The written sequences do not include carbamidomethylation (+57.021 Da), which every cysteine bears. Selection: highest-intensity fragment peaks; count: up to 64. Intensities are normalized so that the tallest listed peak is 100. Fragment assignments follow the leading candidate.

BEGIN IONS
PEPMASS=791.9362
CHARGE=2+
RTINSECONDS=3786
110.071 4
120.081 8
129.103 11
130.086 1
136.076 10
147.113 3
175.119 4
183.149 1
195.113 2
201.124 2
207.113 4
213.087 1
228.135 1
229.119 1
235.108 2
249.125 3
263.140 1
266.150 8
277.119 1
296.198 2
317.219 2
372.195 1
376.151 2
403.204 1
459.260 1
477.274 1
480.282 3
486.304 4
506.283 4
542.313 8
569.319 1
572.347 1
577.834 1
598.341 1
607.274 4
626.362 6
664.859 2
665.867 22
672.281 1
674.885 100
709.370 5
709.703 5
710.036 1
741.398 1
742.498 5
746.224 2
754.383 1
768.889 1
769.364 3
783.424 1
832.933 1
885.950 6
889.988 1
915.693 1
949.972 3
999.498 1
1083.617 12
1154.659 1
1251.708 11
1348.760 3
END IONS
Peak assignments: y1 (175.12), y4 (486.30), y6 (742.50), y9 (1083.62), y9++ (542.31), y10 (1154.66), y10++ (577.83), y11 (1251.71), y11++ (626.36), y12 (1348.76), y12++ (674.89), b2 (235.11), y10-NH3++ (569.32), a2 (207.11), precursor-NH3++ (783.42), internal PP (195.11), internal PPA (266.15), internal PPAPED (607.27), imm F (120.08)
Rank 1: SFPPAPEDKKPLTR - 99%
Modifications: none
Molecular formula: C72H115N19O21
Theoretical neutral mass: 1581.8515 Da
Precursor error: +4.0 ppm
Intensity explained: 61%
Bond coverage: 7 of 13
Protein: Beta-arrestin-1 (ARRB1, P49407)
Taxon: Homo sapiens
Residues the ladder does not order: S1-F2, P6-D8, P11-T13

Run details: Species of origin: Homo sapiens. Fragmentation type: HCD.